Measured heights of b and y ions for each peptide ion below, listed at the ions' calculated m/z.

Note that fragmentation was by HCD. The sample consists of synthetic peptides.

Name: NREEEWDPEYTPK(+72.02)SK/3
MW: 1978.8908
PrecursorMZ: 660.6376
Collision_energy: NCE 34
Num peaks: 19
147.113 5 y1
234.145 5 y2
265.122 3 b4^2+
266.160 3 y4^2+
271.151 5 b2
400.194 4 b3
434.261 5 y3
480.196 4 b7^2+
511.264 34 y8^2+
529.237 16 b4
531.314 68 y4
632.361 25 y5
658.279 49 b5
795.425 43 y6
844.358 12 b6
924.467 20 y7
959.385 100 b7
1021.520 32 y8
1185.481 12 b9

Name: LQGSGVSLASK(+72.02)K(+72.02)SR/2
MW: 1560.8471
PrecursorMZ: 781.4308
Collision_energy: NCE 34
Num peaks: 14
175.119 22 y1
242.150 29 b2
262.151 8 y2
299.171 6 b3
462.267 10 y3
662.383 6 y4
749.415 33 y5
820.452 48 y6
933.536 24 y7
1020.568 84 y8
1119.637 15 y9
1176.658 31 y10
1263.690 19 y11
1320.712 100 y12

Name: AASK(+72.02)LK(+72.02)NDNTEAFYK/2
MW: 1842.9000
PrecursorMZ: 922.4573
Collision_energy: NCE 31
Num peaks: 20
143.081 43 b2
147.113 45 y1
230.114 35 b3
310.176 100 y2
429.240 6 b7^2+
430.230 47 b4
457.245 40 y3
528.282 55 y4
543.314 48 b5
657.324 17 y5
758.372 16 y6
849.404 14 b14^2+
872.415 13 y7
972.500 5 b8
987.442 46 y8
1086.543 1 b9
1101.485 81 y9
1301.601 98 y10
1316.633 10 b11
1414.685 83 y11

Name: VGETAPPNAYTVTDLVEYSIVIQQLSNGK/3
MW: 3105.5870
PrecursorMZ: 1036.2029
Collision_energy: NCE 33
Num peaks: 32
147.113 17 y1
157.097 9 b2
204.134 31 y2
286.140 18 b3
318.177 44 y3
387.187 9 b4
405.209 79 y4
444.251 5 y8^2+
458.225 93 b5
518.293 46 y5
555.277 9 b6
646.352 37 y6
675.375 2 y12^2+
766.373 11 b8
774.410 54 y7
837.410 19 b9
887.495 90 y8
986.563 100 y9
1000.473 18 b10
1099.647 37 y10
1101.521 14 b11
1186.679 52 y11
1200.589 14 b12
1301.637 24 b13
1325.192 9 y24^2+
1349.742 33 y12
1416.664 41 b14
1478.785 27 y13
1529.748 12 b15
1577.853 7 y14
1628.817 5 b16
1757.859 5 b17

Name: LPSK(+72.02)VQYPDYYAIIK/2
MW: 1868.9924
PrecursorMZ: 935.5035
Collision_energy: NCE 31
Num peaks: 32
147.113 100 y1
211.144 57 b2
260.197 53 y2
298.176 13 b3
373.281 27 y3
444.318 7 y4
498.292 63 b4
550.785 3 b9^2+
597.361 30 b5
607.381 20 y5
632.316 30 b10^2+
713.848 5 b11^2+
725.419 31 b6
749.367 4 b12^2+
770.445 21 y6
786.919 11 y12^2+
862.451 7 b14^2+
878.961 12 y14^2+
885.472 6 y7
888.483 34 b7
982.524 56 y8
985.535 10 b8
1100.562 16 b9
1145.588 34 y9
1263.626 19 b10
1273.646 35 y10
1372.715 20 y11
1426.689 6 b11
1497.726 8 b12
1572.831 11 y12
1610.810 5 b13
1659.863 5 y13

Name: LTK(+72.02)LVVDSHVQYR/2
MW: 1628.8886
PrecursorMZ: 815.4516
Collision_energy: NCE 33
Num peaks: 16
175.119 42 y1
215.139 9 b2
338.182 13 y2
415.255 61 b3
466.241 25 y3
528.339 22 b4
551.786 5 y9^2+
565.309 12 y4
702.368 11 y5
708.386 7 y11^2+
789.400 80 y6
904.427 62 y7
1003.496 100 y8
1102.564 97 y9
1215.648 68 y10
1415.764 12 y11

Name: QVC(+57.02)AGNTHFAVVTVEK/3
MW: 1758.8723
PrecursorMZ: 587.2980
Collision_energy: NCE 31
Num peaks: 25
147.113 100 y1
228.134 43 b2
276.155 68 y2
288.174 3 y5^2+
375.224 16 y3
388.165 3 b3
476.271 38 y4
508.224 4 b9^2+
515.290 23 y9^2+
543.743 1 b10^2+
565.814 15 y10^2+
575.340 29 y5
593.277 1 b11^2+
622.835 10 y11^2+
651.346 72 y12^2+
674.408 19 y6
686.865 64 y13^2+
745.445 52 y7
766.880 57 y14^2+
816.414 6 y15^2+
892.514 63 y8
1029.573 14 y9
1086.479 1 b10
1130.620 8 y10
1301.685 1 y12

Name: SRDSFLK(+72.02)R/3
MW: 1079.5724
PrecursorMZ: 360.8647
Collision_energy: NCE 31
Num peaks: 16
175.119 26 y1
188.121 3 y2^2+
223.603 4 b4^2+
244.140 3 b2
244.663 7 y3^2+
297.138 2 b5^2+
318.197 2 y4^2+
359.167 8 b3
375.235 100 y2
446.199 34 b4
453.738 1 b7^2+
488.319 66 y3
497.277 1 y7^2+
593.268 44 b5
635.388 3 y4
706.352 1 b6

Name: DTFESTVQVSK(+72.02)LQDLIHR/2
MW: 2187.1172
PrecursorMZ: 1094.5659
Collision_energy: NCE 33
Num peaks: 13
175.119 86 y1
312.178 28 y2
364.150 16 b3
493.193 21 b4
538.346 36 y4
781.432 41 y6
894.516 18 y7
1094.500 79 b10
1094.632 24 y8
1181.664 100 y9
1280.732 54 y10
1408.791 78 y11
1507.859 32 y12

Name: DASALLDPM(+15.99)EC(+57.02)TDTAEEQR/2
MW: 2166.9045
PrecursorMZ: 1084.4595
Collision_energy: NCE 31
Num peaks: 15
175.119 45 y1
187.071 9 b2
274.103 37 b3
303.178 14 y2
345.140 61 b4
432.220 33 y3
458.225 100 b5
561.263 24 y4
571.309 44 b6
632.300 17 y5
733.348 23 y6
848.374 7 y7
947.911 12 y16^2+
949.422 15 y8
1109.453 4 y9

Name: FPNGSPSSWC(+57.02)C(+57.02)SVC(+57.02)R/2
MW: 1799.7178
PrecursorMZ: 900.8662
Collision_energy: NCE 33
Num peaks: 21
175.119 21 y1
245.128 13 b2
335.150 11 y2
359.171 4 b3
416.193 5 b4
434.218 5 y3
503.225 9 b5
521.250 8 y4
649.757 12 y10^2+
681.281 13 y5
687.310 3 b7
827.332 10 y14^2+
841.311 20 y6
1027.391 16 y7
1114.423 21 y8
1201.455 15 y9
1280.482 6 b11
1298.507 100 y10
1385.540 10 y11
1442.561 25 y12
1556.604 22 y13

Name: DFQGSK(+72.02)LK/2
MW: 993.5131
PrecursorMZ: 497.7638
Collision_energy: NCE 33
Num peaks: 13
147.113 18 y1
260.197 23 y2
263.103 21 b2
274.176 1 y4^2+
302.687 1 y5^2+
366.716 2 y6^2+
391.161 4 b3
440.250 3 y7^2+
448.183 2 b4
460.313 13 y3
547.345 17 y4
604.366 100 y5
732.425 37 y6